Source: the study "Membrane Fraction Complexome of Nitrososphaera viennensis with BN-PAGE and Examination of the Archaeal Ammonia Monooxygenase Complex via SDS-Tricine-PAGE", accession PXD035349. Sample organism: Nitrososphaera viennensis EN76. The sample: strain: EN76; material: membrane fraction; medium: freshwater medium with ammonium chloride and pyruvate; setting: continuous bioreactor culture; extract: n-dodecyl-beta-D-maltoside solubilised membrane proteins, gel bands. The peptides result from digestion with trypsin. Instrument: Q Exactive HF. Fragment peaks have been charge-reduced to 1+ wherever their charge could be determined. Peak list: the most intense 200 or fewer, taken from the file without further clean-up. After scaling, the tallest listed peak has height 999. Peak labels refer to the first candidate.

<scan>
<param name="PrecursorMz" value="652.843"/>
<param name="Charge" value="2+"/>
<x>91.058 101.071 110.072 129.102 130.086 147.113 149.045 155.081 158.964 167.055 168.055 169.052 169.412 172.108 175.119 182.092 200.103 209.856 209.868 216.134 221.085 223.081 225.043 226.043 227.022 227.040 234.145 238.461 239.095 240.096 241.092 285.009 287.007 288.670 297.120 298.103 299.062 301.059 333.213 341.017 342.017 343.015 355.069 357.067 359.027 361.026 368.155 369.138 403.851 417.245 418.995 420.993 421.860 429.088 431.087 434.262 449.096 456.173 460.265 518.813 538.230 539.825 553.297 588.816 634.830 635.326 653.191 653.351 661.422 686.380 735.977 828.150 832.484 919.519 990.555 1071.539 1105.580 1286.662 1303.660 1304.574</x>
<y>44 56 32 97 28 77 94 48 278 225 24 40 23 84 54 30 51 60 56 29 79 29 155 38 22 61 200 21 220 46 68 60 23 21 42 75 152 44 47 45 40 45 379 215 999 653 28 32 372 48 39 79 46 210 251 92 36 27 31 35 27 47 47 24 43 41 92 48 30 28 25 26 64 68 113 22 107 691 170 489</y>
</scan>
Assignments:
  234.145 y2
  990.555 y10
  1105.580 y11
  129.102 y1-H2O
  434.262 y4
  172.108 a2
  147.113 y1
  298.103 b3-NH3
  919.519 y9
  832.484 y8
  101.071 a1
  200.103 b2
  553.297 y11^2
  333.213 y3
  297.120 b3-H2O
  369.138 b4-NH3
  460.265 y9^2
  661.422 y6
  182.092 b2-H2O
  216.134 y2-H2O
  130.086 y1-NH3
  368.155 b4-H2O
  456.173 b5-NH3
  588.816 y12^2
  1071.539 b11
Top hit: QADASGNKVTVSK (99%)
Modifications: none
Chemical formula: C53H93N17O21
Monoisotopic mass: 1303.6732 Da
Bond coverage: 10 of 12
Protein: Uncharacterized protein (NVIE_016740, A0A060HS03)
Position in protein: 945-957
Precursor neutral mass: 1303.671 Da
Stretches of unproven order: G6-N7, K8-V9